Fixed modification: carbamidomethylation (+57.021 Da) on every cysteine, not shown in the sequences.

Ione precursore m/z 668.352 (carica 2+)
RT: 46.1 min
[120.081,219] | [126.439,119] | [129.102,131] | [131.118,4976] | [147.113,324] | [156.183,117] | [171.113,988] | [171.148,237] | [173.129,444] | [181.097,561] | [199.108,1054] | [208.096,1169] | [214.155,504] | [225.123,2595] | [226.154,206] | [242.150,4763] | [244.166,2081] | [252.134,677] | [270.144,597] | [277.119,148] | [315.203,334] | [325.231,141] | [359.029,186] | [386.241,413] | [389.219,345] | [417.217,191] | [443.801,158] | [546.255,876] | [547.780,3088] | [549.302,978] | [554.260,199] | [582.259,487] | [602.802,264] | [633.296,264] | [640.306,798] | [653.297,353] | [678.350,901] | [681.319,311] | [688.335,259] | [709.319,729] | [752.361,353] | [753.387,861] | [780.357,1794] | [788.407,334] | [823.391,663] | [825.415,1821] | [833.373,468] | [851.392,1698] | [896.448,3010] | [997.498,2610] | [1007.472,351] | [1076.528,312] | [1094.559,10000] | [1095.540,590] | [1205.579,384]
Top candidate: LQPTAFEYAAPK (confidence 99%)
Monoisotopic mass: 1334.6871 Da
Matched intensity: 69%
Bonds covered: 10 of 11
Source protein: Jacalin-type lectin domain-containing protein (SMACR_08157, A0A8S8ZDX3)
Species: Sordaria macrospora
Precursor neutral mass: 1334.689 Da
Matched peaks:
120.081 → imm F
129.102 → y1-H2O
147.113 → y1
171.113 → int(PT-CO)
181.097 → int(PT-H2O)
199.108 → int(PT)
214.155 → a2
225.123 → b2-NH3
226.154 → y2-H2O
242.150 → b2
244.166 → y2
252.134 → int(PTA-H2O)
270.144 → int(PTA)
277.119 → int(FE)
315.203 → y3
386.241 → y4
417.217 → int(PTAF)
546.255 → int(PTAFE)
547.780 → y10++
549.302 → y5
602.802 → y11-H2O++
678.350 → y6
709.319 → int(PTAFEY)
825.415 → y7
896.448 → y8
997.498 → y9
1094.559 → y10
1205.579 → y11-NH3

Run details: The sample material stems from Sordaria macrospora. Sample conditions: strain: R19027 (wild type); genotype: wild type; genome: PRJNA391581; material: mycelium; time: 7 days; medium: BMM liquid medium; method: trypsin digestion, pH 8. Protease: trypsin.